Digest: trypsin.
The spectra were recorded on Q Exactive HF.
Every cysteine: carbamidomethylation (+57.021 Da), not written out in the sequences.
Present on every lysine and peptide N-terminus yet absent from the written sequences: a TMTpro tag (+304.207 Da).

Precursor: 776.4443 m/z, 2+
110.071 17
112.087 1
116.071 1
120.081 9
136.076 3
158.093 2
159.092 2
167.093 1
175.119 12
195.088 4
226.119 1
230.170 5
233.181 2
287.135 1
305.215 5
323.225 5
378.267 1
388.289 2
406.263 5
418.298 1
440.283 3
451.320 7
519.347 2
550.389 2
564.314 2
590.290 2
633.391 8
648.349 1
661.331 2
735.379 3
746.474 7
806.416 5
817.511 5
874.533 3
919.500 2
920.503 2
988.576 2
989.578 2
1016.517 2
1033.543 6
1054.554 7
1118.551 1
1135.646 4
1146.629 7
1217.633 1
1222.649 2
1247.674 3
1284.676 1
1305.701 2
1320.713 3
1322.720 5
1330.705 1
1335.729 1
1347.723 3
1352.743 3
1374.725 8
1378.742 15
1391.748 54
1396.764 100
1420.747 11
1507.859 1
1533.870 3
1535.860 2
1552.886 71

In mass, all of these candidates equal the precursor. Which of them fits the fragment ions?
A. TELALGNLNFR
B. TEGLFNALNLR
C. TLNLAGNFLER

(C)
Compare the matched b and y ions: 3 for A, 3 for B and 15 for C.

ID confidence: almost certain
Fragment annotation: 112.087 imm. R-NH3 | 120.081 imm. F | 158.093 y1-NH3 | 175.119 y1 | 287.135 y2-NH3 | 305.215 intact tag | 378.267 a1 | 406.263 b1 | 519.347 b2 | 564.314 y4 | 633.391 b3 | 661.331 y5-NH3 | 735.379 y6 | 746.474 b4 | 806.416 y7 | 817.511 b5 | 874.533 b6 | 919.500 y8 | 988.576 b7 | 989.578 b7 iso1 | 1016.517 y9-NH3 | 1033.543 y9 | 1135.646 b8 | 1146.629 y10